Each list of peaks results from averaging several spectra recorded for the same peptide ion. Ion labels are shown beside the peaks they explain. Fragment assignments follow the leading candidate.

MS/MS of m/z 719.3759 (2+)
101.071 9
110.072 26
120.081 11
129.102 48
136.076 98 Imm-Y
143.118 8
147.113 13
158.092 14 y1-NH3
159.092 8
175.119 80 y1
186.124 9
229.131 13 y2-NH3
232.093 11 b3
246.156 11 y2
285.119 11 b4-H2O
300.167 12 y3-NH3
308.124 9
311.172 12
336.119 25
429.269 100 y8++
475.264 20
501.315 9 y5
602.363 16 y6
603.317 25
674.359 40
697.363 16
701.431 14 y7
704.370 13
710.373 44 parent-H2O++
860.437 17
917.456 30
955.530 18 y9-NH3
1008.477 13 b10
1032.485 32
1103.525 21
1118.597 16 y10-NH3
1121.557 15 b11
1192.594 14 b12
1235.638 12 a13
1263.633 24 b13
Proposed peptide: SGSAYDRVTALAAR
Confidence: high
Close rivals: none
Modifications: none
Formula: C60H100N20O21
Calculated monoisotopic mass: 1436.7372 Da
Source protein: Bifunctional protein TrpGD (trpGD, P00904)
Protein positions: 517-530
Taxon: Escherichia coli

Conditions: Organism(s): Escherichia coli. Fragmentation method: HCD.